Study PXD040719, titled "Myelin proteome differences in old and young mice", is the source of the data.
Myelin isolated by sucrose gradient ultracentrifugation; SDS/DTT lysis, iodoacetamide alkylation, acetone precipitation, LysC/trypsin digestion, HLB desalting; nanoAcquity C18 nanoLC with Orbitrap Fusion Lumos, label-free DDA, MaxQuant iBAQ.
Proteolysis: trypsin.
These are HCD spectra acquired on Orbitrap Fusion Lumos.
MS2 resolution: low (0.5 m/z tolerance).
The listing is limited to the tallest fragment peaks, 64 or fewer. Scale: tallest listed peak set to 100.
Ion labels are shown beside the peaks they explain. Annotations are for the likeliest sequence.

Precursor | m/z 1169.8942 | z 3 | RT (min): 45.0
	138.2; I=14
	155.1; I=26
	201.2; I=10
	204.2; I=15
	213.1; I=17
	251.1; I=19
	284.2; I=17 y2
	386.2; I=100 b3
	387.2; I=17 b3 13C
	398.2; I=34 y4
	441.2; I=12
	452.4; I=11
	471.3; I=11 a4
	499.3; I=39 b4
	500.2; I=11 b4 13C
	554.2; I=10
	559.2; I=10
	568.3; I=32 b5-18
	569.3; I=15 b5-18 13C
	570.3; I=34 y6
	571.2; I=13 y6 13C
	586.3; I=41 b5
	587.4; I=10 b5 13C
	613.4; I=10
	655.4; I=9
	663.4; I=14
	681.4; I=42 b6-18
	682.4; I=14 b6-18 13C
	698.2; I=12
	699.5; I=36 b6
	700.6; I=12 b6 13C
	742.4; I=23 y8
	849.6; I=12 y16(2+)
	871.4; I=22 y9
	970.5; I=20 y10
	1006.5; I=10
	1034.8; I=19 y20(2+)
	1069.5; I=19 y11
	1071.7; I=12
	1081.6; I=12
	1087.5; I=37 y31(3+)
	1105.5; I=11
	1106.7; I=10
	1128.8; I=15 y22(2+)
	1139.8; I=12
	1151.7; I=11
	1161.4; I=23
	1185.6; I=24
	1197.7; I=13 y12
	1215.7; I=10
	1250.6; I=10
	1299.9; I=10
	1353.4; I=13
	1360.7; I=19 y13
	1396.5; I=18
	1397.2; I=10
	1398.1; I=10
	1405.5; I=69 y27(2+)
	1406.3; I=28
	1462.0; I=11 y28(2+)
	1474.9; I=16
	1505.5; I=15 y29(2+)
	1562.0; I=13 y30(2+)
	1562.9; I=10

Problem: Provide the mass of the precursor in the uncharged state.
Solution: The m/z less the proton mass (1.00728), all multiplied by 3, is 3506.661 Da.

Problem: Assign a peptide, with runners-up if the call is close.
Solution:
- TFHLSLPDVELTSPVSSHAEYQVVEGDGDGGHK - firm

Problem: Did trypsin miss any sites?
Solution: Zero.

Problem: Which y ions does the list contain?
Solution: y2, y4, y6, y8, y9, y10, y11, y12, y13, y16, y20, y22, y27, y28, y29, y30 and y31.

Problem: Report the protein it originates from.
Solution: Periaxin (Prx, O55103), residues 1205 to 1237.